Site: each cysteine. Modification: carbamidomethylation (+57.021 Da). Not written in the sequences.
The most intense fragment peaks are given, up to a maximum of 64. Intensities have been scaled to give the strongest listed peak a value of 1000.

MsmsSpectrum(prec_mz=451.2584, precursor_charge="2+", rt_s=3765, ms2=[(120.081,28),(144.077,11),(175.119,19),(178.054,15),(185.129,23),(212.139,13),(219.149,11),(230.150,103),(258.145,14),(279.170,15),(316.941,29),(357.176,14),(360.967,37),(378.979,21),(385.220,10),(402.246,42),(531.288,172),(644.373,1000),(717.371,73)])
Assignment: KELEVQR, probability 40% / KEIEVQR, probability 40% / EKLDQLR, probability 15%
Annotation for the leading candidate:
175.12,y1
230.15,a2
258.15,b2
357.18,internal EVQ
385.22,y3-NH3
402.25,y3
531.29,y4
644.37,y5

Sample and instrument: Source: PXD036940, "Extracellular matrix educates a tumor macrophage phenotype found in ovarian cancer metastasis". The sample under study is from Homo sapiens. The sample: clinical group: ovarian cancer metastasis; extract: ECM enrichment, urea solubilization, trypsin digest. Cleaved with trypsin. The measurements were made on Q Exactive.